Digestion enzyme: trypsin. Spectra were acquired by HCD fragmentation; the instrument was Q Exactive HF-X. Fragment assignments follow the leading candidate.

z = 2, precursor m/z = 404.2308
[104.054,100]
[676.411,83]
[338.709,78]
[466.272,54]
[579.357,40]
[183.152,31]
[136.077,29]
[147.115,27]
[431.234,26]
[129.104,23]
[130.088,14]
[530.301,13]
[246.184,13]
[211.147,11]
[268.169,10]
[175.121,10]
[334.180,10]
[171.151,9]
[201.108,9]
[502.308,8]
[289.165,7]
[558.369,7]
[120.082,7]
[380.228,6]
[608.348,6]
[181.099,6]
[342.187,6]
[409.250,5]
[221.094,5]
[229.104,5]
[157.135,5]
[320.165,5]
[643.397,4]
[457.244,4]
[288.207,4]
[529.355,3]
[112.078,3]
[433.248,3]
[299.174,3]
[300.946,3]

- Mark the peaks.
  104.054 [immonium M], 129.104 [y_1-H2O], 130.088 [y_1-NH3], 136.077 [immonium Y], 147.115 [y_1], 183.152 [int(PI-CO)], 201.108 [a_2], 211.147 [int(PI)], 221.094 [int(GY)], 229.104 [b_2], 246.184 [y_2], 268.169 [int(PIG)], 320.165 [int(GYV)], 334.180 [int(IGY)], 338.709 [y_6^2], 342.187 [b_3], 409.250 [y_3], 431.234 [int(PIGY)], 433.248 [int(IGYV)], 466.272 [y_4], 530.301 [int(PIGYV)], 579.357 [y_5], 676.411 [y_6]

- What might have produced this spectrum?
  MPIGYVK
Est. probability: 0.99

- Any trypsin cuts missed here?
  None.

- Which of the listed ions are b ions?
  b2 and b3.